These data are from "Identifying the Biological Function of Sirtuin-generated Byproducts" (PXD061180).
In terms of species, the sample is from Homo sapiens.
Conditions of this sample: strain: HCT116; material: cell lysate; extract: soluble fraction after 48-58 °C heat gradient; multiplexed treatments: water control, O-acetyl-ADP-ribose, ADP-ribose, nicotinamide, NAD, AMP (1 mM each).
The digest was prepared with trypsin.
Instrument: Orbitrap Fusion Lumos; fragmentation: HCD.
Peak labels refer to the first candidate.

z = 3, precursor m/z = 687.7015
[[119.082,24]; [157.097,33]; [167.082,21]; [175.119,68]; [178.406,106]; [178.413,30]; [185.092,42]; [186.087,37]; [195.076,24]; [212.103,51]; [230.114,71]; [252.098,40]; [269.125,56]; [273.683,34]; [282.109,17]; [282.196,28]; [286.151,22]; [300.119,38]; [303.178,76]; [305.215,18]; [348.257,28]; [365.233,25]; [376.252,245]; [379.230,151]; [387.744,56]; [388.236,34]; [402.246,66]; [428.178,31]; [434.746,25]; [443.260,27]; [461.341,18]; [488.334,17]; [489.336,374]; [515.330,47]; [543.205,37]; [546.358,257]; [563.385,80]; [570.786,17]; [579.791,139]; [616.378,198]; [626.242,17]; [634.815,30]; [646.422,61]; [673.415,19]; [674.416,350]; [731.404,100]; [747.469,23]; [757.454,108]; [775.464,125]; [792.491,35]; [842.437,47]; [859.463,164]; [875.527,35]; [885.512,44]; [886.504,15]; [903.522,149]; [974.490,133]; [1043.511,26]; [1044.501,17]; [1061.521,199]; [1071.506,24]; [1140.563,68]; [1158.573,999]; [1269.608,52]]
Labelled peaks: 175.12 y1 +R; 303.18 y2 +Q; 402.25 y3 +V; 515.33 y4 +L; 616.38 y5 +T; 731.40 y6 +D; 859.46 y7 +Q; 974.49 y8 +D; 1061.52 y9 +S; 1158.57 y10 +P; 579.79 y10²⁺; 376.25 b1 +[TMTpro]-A; 489.34 b2 +L; 546.36 b3 +G; 674.42 b4 +Q; 775.46 b5 +T; 903.52 b6 +Q; 286.15 y2-NH3; 842.44 y7-NH3; 1043.51 y9-H2O; 1044.50 y9-NH3; 1140.56 y10-H2O; 570.79 y10-H2O²⁺; 1269.61 y11-NH3; 634.82 y11-H2O²⁺; 757.45 b5-H2O; 885.51 b6-H2O; 886.50 b6-NH3; 348.26 a1; 461.34 a2; 646.42 a4; 747.47 a5; 875.53 a6; 157.10 internal-PS-CO; 167.08 internal-PS-H2O; 185.09 internal-PS; 186.09 internal-GQ; 212.10 internal-QT-H2O; 230.11 internal-QT; 282.11 internal-PSD-H2O; 300.12 internal-PSD; 428.18 internal-QPSD; 543.21 internal-PSDQD; 305.22 whole tag
Match: [TMTpro]-ALGQTQPSDQDTLVQR
Posterior probability: 99%
Modifications: a TMTpro tag on the N-terminus
Monoisotopic mass: 2060.0823 Da
Error: +0.2 ppm
Intensity explained: 85%
Cleavages seen: 15 of 15
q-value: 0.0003
Taxon: Homo sapiens
Neutral mass: 2060.083 Da